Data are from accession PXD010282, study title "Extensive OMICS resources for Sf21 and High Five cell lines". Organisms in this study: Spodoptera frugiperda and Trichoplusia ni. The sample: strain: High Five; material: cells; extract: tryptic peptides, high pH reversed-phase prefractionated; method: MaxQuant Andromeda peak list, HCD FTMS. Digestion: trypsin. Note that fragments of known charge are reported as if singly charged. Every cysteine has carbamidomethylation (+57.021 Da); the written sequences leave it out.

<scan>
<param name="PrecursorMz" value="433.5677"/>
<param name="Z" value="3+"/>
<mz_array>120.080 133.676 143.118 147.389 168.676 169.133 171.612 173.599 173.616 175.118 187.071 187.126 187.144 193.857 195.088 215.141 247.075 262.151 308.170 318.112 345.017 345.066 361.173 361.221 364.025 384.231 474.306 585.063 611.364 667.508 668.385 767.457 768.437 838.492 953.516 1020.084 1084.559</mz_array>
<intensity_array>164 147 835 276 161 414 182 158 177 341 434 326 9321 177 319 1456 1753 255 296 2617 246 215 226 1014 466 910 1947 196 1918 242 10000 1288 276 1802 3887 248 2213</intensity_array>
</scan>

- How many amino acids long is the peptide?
  Its length is 12 residues.

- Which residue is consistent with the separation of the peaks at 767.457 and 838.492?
  The separation is 71.035, consistent with alanine (A) at residue mass 71.037.

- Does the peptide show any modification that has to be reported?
  No.

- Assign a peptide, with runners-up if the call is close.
  TLMDAVGHLVSR
Posterior probability: 99%

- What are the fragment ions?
  y1 at 175.118 | int. DA at 187.071 | a2 at 187.144 | int. GH at 195.088 | b2 at 215.141 | int. MD at 247.075 | y2 at 262.151 | int. GHL at 308.170 | int. MDA at 318.112 | y3 at 361.221 | y7 2+ at 384.231 | y4 at 474.306 | y5 at 611.364 | y6 at 668.385 | y7 at 767.457 | y8 at 838.492 | y9 at 953.516 | y10 at 1084.559

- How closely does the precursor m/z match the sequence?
  Calculated m/z: 433.5677; error: 0.0 ppm.

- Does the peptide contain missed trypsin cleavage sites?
  Missed sites: 0.

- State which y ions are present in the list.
  y1, y2, y3, y4, y5, y6, y7, y8, y9 and y10.